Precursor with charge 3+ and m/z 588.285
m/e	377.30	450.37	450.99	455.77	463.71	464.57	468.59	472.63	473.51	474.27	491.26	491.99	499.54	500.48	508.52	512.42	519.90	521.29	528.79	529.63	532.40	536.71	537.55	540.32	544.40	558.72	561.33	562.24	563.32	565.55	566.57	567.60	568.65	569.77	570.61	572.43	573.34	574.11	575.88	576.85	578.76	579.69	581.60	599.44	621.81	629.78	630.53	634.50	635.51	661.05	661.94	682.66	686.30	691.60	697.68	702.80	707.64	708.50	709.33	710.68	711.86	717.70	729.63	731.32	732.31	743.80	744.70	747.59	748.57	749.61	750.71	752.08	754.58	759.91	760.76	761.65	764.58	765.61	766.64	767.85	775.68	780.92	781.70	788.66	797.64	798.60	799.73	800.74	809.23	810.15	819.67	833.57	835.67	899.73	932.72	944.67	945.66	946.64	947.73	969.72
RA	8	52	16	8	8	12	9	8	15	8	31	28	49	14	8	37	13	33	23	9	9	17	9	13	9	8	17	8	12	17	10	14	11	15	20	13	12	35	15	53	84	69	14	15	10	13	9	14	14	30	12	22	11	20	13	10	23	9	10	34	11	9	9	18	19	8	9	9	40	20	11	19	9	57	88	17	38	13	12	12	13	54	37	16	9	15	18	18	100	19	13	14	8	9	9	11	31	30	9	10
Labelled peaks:
- 377.30: y(3)
- 748.57: y(6)
- 512.42: b(4)
- 508.52: b(9) 2+
- 536.71: b(10) 2+
- 629.78: b(11) 2+
- 809.23: b(14) 2+
- 749.61: y(6) iso1
Putative IDs:
  HNM[Oxidation]LSPFTAGWQMVK (0.80)
  HNMLSPFTAGWQM[Oxidation]VK (0.15)
Localization is not certain.
Precursor neutral mass: 1761.833 Da

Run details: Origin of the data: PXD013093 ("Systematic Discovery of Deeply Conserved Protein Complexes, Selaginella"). The sample was prepared from Selaginella moellendorffii. The proteins had been digested by trypsin. The instrument in this experiment was Orbitrap Fusion Lumos. Fragment m/z values are accurate only to about 0.5.